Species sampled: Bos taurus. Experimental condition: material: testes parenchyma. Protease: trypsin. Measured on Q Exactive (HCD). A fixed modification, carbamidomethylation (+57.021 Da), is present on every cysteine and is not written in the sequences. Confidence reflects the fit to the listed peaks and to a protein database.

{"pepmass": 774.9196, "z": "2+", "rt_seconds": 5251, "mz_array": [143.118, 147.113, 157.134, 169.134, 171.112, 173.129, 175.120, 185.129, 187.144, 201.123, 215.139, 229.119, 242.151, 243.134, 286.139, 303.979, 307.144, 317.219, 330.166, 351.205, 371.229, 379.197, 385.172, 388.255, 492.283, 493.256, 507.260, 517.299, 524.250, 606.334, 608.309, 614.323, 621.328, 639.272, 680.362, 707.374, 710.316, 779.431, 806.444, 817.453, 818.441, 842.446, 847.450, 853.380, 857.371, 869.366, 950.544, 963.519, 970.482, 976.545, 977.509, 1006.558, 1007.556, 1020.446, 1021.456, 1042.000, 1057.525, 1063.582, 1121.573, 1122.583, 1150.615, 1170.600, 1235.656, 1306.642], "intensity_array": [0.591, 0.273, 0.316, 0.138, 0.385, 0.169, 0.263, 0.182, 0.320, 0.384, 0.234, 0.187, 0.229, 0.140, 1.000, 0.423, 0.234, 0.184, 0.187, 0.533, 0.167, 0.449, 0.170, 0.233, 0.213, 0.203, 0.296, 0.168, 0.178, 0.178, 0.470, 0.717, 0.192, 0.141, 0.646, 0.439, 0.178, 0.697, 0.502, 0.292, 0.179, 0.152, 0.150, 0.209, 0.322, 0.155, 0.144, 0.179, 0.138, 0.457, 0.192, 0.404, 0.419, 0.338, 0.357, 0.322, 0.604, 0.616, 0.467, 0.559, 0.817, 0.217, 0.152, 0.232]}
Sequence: GLDLSSGLVVTSLCK
P(correct): 0.99
Close rivals: -
Modifications: only the fixed ones; Calculated mass: 1547.8229 Da; Mass error: +1.1 ppm; Bond coverage: 11 of 14; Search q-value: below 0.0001; From protein: ADP-ribosylation factor-like protein 2-binding protein (ARL2BP, Q32PC9); Position in protein: 136-150; Neutral mass: 1547.825 Da; Stretches of unproven order: G1-L2, G7-L8, S12-L13
Ion assignments:
b3 286.139
y11 1150.615
y10 1063.582
a2 143.118
y7 806.444
y5 608.309
y9 976.545
y6 707.374
b2 171.112
y4 507.260
y1 147.113
y2 307.144